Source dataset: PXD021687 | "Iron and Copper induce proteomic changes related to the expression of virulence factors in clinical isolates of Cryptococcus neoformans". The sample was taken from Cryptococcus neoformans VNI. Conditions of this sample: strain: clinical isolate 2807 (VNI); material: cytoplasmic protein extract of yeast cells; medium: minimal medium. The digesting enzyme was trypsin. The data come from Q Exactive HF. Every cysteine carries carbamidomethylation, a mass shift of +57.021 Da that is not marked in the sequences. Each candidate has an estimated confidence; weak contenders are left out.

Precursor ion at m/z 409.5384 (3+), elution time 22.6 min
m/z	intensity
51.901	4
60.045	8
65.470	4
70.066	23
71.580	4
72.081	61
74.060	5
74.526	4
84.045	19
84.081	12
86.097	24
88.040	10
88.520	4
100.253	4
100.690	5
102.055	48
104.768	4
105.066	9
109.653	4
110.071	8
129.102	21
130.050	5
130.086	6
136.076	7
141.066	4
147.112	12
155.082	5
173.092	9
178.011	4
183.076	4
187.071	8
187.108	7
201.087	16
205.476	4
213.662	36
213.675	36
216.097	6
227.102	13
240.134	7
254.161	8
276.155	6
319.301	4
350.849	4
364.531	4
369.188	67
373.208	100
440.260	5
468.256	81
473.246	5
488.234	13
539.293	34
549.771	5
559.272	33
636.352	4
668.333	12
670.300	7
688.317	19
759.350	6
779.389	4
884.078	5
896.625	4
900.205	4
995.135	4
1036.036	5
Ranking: {"RPDVAEADPEK": "99%"}
Monoisotopic mass: 1225.5939 Da | Mass error: -0.4 ppm | Bond coverage: 9 of 10 | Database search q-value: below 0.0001 | Protein: dTDP-4-dehydrorhamnose reductase (CNAG_03725, J9VII7) | Location: 75-85 | Species: Cryptococcus neoformans | Order not shown by the fragments: R1-P2
Assigned peaks:
- y3, 373.208
- b4, 468.256
- b3, 369.188
- immonium V, 72.081
- immonium E, 102.055
- b5, 539.293
- y5, 559.272
- immonium P, 70.066
- y1-H2O, 129.102
- immonium E-H2O, 84.045
- y6, 688.317
- AE internal, 201.087
- y4, 488.234
- PE internal, 227.102
- b6, 668.333
- immonium K-NH3, 84.081
- y1, 147.112
- immonium D, 88.040
- AE-CO internal, 173.092
- AD internal, 187.071
- b2, 254.161
- y6-H2O, 670.300
- y3++, 187.108
- y1-NH3, 130.086
- y2, 276.155
- y7, 759.350
- y1++, 74.060
- a4, 440.260
- AE-H2O internal, 183.076